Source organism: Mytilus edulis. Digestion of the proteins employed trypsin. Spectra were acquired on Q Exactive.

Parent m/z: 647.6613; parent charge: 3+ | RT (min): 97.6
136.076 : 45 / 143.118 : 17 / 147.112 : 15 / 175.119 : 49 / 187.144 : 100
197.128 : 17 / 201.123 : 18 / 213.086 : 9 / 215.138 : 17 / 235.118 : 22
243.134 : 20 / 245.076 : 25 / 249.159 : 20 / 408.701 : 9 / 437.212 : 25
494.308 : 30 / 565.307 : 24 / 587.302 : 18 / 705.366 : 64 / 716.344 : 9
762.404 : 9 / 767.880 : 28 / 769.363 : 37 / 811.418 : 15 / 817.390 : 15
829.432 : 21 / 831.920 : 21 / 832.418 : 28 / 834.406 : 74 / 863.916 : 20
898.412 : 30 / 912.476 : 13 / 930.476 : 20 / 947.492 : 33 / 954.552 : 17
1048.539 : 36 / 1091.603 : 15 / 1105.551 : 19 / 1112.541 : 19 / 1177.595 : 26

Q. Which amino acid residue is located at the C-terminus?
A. R, that is, arginine.

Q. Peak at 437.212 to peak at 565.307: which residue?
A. The residue matching the gap of 128.095 is lysine (K), residue mass 128.095.

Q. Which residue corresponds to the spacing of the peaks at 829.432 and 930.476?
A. Delta = 101.044; match: threonine (T) (residue mass 101.048).

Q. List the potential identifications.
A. TLKDELETIEGM(ox)KFDR
How sure: 0.99

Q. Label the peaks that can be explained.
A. {"175.119": "y1", "187.144": "a2", "197.128": "b2-H2O", "215.138": "b2", "243.134": "int. EL", "245.076": "int. DE", "437.212": "y3", "565.307": "y4", "587.302": "b5", "705.366": "y6-CH4SO", "769.363": "y6", "811.418": "b7-H2O", "829.432": "b7", "831.920": "y14-CH4SO 2+", "832.418": "y14-CH4SO 2+ isotope", "834.406": "y7-CH4SO", "863.916": "y14 2+", "898.412": "y7", "930.476": "b8", "947.492": "y8-CH4SO", "1048.539": "y9-CH4SO", "1112.541": "y9"}

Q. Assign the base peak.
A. At m/z 187.144: a2, corresponding to the first 2 residues (TL), charge 1+, minus CO.

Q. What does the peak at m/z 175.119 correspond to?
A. m/z 175.119 corresponds to y1, i.e. the last residue (R), charge 1+.